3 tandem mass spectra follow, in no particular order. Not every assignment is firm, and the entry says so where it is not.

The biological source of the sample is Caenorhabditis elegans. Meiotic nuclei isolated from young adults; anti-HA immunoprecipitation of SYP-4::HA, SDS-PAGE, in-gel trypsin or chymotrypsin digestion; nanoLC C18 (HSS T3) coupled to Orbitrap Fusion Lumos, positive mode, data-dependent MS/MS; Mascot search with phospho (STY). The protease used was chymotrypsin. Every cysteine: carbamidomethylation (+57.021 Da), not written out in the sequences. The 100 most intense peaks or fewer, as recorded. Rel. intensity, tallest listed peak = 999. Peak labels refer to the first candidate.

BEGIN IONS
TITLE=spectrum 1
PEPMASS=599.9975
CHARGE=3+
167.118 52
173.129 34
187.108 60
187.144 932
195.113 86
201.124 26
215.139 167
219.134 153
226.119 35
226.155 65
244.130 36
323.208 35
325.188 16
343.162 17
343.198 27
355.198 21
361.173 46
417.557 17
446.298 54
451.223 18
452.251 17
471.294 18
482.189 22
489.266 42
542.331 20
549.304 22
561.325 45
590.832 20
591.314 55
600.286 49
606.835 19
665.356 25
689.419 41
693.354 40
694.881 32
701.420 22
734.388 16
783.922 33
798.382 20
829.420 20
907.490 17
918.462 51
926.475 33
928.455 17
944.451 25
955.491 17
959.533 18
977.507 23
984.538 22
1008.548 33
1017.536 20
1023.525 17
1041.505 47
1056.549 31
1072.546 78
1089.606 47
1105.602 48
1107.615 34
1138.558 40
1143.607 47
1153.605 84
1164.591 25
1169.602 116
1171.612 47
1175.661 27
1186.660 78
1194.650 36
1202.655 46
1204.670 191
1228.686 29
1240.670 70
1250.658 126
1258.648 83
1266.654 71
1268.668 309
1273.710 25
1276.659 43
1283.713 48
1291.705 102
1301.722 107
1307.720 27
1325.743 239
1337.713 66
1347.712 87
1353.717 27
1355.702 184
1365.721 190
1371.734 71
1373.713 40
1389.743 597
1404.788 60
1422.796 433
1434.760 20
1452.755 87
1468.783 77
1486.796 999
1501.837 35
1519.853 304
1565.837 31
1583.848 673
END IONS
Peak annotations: y2 219.134, y4 446.298, y5 561.325, y6 689.419, y8 907.490, y10 1164.591, y12 1389.743, y13 1486.796, y14 1583.848, b2 215.139, y2-H2O 201.124, y9-H2O 1017.536, y11-CH4SO 1228.686, y12-CH4SO 1325.743, y12-H2O 1371.734, y13-CH4SO 1422.796, y13-H2O 1468.783, y14-CH4SO 1519.853, y14-H2O 1565.837, a2 187.144, internal PP-CO 167.118, internal VS 187.108, internal PP 195.113, internal PK 226.155, internal KD 244.130, internal PPK 323.208, internal DKV 343.198, internal PKE 355.198, internal PPKE 452.251, internal KDKV 471.294, internal PPPKE 549.304
Top candidate: TIPPPKEQM(+15.99)AKDKVSL
How sure: 99%
Could also be: none close
Intensity explained: 59%
Bonds covered: 9 of 15
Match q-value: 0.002
Precursor neutral mass: 1796.971 Da
Order not fixed by the main ion series: T1-I2, P5-K6, E7-Q8, M9-A10, K13-V14, S15-L16

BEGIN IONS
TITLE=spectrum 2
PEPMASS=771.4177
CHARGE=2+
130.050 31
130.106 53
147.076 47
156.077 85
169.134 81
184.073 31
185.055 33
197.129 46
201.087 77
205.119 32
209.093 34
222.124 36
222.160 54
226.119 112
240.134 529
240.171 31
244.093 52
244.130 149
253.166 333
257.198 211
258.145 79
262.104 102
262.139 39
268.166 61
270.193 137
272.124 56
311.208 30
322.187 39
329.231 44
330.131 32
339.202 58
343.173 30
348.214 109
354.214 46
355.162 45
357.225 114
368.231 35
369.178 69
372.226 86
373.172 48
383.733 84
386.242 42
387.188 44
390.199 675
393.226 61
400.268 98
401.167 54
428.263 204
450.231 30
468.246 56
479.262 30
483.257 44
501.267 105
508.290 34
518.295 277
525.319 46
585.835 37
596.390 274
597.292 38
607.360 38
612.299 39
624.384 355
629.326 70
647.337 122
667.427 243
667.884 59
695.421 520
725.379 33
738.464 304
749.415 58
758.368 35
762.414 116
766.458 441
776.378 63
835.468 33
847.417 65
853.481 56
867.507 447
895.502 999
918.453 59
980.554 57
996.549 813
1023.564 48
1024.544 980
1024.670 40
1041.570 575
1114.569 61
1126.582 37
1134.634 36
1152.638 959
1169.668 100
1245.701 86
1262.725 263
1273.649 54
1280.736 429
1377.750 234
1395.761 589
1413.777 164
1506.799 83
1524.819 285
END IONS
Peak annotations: y1 147.076, y2 262.104, y3 390.199, y4 518.295, y5 647.337, y6 776.378, y7 847.417, y8 918.453, y10 1114.569, b2 270.193, b3 357.225, b4 428.263, b5 525.319, b6 624.384, b7 695.421, b7++ 348.214, b8 766.458, b8++ 383.733, b9 895.502, b10 1024.544, b11 1152.638, b12 1280.736, b13 1395.761, y1-NH3 130.050, y2-H2O 244.093, y3-NH3 373.172, y4-NH3 501.267, y5-H2O 629.326, y6-H2O 758.368, b2-NH3 253.166, b5-NH3 508.290, b6-NH3 607.360, b11-H2O 1134.634, b12-H2O 1262.725, b13-H2O 1377.750, a3 329.231, a4 400.268, a6 596.390, a7 667.427, a8 738.464, a9 867.507, a10 996.549, precursor-H2O++ 762.414, internal PV-CO 169.134, internal PV 197.129, internal AE 201.087, internal EK-H2O 240.134, internal KD 244.130, internal KK 257.198, internal EK 258.145, internal APV 268.166, internal AAE 272.124, internal AEE 330.131, internal APVA 339.202, internal EKK-H2O 368.231, internal EEK-H2O 369.178, internal KKD 372.226, internal EKK 386.242, internal EEK 387.188, internal AAEE 401.167, internal PVAAE 468.246, internal PVAAEE 597.292
Top candidate: LRSAPVAAEEKKDQ
How sure: 99%
Could also be: none close
Intensity explained: 82%
Bonds covered: 12 of 13
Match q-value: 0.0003
Protein match: Reticulon-like protein (ret-1, G5EDI2)
Precursor neutral mass: 1540.821 Da
Order not fixed by the main ion series: L1-R2

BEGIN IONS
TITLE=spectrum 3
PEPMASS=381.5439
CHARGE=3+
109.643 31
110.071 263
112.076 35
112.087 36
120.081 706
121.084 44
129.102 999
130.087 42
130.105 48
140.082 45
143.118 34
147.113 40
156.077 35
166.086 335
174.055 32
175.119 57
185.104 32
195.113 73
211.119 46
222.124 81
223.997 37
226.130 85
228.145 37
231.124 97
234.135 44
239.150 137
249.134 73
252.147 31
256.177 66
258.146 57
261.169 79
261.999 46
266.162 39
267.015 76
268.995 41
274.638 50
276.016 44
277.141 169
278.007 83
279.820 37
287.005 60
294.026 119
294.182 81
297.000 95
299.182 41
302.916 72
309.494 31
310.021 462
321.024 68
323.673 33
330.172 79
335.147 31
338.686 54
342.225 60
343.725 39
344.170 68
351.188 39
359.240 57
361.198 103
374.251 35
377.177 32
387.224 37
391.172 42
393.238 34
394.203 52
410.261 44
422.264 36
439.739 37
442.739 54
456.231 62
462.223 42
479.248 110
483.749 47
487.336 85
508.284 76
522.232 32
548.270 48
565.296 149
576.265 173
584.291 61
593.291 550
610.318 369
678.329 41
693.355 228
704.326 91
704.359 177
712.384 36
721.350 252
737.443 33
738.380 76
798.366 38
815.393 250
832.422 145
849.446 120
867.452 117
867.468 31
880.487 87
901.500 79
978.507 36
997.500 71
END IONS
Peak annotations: none
Top candidate: no reliable match
Precursor neutral mass: 1141.610 Da